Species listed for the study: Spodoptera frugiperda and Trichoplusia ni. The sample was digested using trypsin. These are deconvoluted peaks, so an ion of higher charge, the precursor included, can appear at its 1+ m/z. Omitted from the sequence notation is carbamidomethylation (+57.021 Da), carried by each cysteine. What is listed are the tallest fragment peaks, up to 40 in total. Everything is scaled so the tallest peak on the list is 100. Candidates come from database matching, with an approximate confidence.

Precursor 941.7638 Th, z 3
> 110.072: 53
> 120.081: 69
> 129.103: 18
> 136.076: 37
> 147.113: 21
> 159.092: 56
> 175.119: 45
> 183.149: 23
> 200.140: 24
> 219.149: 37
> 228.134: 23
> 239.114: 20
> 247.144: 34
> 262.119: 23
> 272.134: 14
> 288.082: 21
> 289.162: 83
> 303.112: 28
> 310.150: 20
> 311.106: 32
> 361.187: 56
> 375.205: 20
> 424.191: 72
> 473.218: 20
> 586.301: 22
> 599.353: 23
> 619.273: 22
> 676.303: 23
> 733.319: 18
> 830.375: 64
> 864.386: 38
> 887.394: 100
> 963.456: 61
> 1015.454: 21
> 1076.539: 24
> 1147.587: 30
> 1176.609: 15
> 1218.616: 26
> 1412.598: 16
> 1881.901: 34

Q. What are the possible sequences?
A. ATHYLYDVIAAWEM(ox)QQGPGGGSADNR [99%]

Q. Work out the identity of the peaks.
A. 110.072 imm H, 136.076 imm Y, 159.092 imm W, 175.119 y1, 239.114 int(TH), 272.134 y2-NH3, 289.162 y2, 310.150 b3, 473.218 b4, 586.301 b5, 619.273 y6, 676.303 y7, 733.319 y8, 830.375 y9, 864.386 b7, 887.394 y10, 963.456 b8, 1015.454 y11, 1076.539 b9, 1147.587 b10, 1218.616 b11

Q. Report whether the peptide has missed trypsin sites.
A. No missed cleavages.

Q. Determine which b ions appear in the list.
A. b3, b4, b5, b7, b8, b9, b10 and b11.

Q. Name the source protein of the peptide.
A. Myosin-I heavy chain isoform X1 (LOC118275869, A0A9R0EQR9, Spodoptera frugiperda), residues 1431 to 1456; number of other genes with the same peptide: 1.